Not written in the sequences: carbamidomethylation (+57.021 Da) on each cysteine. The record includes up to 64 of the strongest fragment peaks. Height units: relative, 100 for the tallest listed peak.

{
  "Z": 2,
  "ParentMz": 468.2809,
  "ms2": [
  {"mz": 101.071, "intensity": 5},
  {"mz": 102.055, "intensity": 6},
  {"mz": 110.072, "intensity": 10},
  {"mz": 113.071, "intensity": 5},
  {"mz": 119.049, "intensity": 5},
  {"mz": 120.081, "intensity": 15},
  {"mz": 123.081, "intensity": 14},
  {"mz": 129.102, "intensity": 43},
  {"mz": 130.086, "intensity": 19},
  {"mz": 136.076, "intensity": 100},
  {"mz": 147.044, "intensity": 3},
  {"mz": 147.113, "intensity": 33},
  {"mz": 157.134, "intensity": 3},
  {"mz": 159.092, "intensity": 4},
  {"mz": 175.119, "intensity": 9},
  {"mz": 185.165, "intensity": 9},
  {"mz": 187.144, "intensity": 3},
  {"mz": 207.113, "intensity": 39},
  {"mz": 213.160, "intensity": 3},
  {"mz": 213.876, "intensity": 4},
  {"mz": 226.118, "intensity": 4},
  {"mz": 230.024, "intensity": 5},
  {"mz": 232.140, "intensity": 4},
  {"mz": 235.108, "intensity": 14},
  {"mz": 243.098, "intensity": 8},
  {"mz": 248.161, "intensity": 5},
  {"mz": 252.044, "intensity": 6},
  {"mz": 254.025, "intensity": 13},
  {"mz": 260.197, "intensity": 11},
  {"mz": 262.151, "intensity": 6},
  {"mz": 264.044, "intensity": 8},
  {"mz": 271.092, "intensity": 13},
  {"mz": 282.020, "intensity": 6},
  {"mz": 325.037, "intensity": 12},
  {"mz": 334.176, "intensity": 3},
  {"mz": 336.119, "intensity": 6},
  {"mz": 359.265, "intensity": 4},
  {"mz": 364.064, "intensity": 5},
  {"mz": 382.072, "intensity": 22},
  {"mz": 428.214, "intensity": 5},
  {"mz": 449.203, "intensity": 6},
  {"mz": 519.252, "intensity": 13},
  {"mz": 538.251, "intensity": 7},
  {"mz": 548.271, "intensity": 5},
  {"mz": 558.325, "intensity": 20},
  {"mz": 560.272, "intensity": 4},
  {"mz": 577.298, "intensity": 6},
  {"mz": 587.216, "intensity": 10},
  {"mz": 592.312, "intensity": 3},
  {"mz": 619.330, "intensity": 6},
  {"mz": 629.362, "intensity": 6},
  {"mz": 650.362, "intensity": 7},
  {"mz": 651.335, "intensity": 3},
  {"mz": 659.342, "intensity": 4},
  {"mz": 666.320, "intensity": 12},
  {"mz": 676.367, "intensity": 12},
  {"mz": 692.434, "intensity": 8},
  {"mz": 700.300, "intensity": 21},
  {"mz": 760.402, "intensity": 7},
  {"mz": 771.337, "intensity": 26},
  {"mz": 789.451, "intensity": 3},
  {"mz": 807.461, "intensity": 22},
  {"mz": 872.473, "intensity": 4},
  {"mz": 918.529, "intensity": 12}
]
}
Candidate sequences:
1. KN(deam)GYIVIK (0.99)
Calculated mass: 934.5488 Da
Bond coverage: 5 of 7
Order not shown by the fragments: G3-I5
Identified fragments: 147.113 y1+ | 260.197 y2+ | 359.265 y3+ | 692.434 y6+ | 807.461 y7+ | 577.298 b5+ | 676.367 b6+ | 789.451 b7+ | 129.102 y1-H2O+ | 130.086 y1-NH3+ | 226.118 b2-H2O+ | 560.272 b5-NH3+ | 659.342 b6-NH3+ | 334.176 int(GYI) | 336.119 int(N(deam)GY) | 449.203 int(N(deam)GYI) | 136.076 immonium Y

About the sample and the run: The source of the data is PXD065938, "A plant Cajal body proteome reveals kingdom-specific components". Organism: Nicotiana benthamiana. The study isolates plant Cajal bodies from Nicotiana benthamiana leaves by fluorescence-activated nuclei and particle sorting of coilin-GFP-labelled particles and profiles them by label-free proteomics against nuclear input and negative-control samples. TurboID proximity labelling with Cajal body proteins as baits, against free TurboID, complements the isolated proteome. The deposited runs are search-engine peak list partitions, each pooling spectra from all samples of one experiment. Conditions of this sample: material: leaf; extract: streptavidin-enriched biotinylated proteins; treatment: biotin labelling; method: Q Exactive HF, top7; pooled peak list. The protein sample was treated with trypsin for digestion. Charge deconvolution was applied to those fragments whose charge was readable.